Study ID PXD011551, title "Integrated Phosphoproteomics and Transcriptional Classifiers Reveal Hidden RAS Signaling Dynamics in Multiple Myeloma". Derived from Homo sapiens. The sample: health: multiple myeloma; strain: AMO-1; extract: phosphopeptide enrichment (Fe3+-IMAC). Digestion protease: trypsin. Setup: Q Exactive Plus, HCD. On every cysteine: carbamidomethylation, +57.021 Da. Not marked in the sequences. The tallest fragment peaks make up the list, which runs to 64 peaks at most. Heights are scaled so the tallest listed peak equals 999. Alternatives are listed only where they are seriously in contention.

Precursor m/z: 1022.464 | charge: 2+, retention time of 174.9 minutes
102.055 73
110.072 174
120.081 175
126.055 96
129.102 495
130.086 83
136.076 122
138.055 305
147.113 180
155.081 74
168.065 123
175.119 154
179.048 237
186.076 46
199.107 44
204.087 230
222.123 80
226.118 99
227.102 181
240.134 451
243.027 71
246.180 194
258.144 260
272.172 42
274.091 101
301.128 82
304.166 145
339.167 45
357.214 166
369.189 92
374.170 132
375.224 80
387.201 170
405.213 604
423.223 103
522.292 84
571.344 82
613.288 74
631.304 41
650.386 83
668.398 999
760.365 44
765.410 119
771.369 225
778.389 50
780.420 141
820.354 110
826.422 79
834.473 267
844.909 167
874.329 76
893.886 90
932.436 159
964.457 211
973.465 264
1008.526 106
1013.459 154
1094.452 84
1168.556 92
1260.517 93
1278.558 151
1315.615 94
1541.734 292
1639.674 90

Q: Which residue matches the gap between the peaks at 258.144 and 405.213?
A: The interval measures 147.069 and matches phenylalanine (F), residue mass 147.068.

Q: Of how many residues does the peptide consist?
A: Its length is 17 residues.

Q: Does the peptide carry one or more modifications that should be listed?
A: The answer is yes: phosphorylation on S11.

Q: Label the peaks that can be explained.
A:
147.113,y1 +K
246.180,y2 +V
375.224,y3 +E
571.344,y5 +PV
668.398,y6 +P
932.436,y8 +PS(+79.97)
820.354,y14++
893.886,y15++ +F
258.144,b2 +EK
405.213,b3 +F
631.304,b5 +PE
129.102,y1-H2O
130.086,y1-NH3
357.214,y3-H2O
650.386,y6-H2O
834.473,y8-H3PO4
1008.526,y10-H3PO4
1168.556,y11-H3PO4
1315.615,y12-H3PO4
1541.734,y14-H3PO4
771.369,y14-H3PO4++
844.909,y15-H3PO4++
240.134,b2-H2O
387.201,b3-H2O
613.288,b5-H2O
760.365,b6-H2O
1094.452,b9-H2O
1278.558,b11-H3PO4
102.055,a1
973.465,prec-H3PO4++
1013.459,prec-H2O++
199.107,PE-CO internal
227.102,PE internal
374.170,FPE internal
423.223,PPVE internal
522.292,PPVEV internal
120.081,Imm-F

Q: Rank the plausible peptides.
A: EKFPEFCSSPS(+79.97)PPVEVK
P(correct): 95%

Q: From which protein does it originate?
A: Integrator complex subunit 3 (INTS3, Q68E01), residues 492 to 508.